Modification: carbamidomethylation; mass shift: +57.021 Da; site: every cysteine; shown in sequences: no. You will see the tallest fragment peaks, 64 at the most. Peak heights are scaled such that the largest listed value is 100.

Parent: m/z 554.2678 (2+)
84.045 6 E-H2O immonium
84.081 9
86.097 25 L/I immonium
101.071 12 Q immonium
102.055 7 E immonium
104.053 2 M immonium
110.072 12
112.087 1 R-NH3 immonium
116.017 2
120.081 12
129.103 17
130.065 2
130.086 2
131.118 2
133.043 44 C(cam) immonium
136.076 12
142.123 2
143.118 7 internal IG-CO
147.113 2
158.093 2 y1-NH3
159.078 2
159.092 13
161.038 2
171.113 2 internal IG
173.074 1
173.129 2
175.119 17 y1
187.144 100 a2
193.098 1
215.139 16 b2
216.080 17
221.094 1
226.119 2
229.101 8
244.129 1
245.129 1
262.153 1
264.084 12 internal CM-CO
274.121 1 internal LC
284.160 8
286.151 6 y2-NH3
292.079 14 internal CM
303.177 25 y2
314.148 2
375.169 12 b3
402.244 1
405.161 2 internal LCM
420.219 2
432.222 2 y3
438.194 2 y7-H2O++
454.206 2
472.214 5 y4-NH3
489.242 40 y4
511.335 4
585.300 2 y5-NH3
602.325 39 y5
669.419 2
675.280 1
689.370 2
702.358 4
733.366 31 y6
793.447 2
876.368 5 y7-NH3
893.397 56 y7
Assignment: TLCMIGEQR
Reliability: 99%
Modifications: only the fixed ones
Calculated monoisotopic mass: 1106.5213 Da
Precursor error: -0.2 ppm
Intensity explained: 76%
Bonds covered: 7 of 8
Protein: Maltase (DPMN_083432, A0A9D3Y8W0)
Residues: 2441-2449
Residues the ladder does not order: T1-L2

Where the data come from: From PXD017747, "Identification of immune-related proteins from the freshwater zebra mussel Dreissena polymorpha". Sampled organism(s): Dreissena polymorpha. The peptides result from digestion with trypsin. The experiment used Q Exactive HF as its mass spectrometer.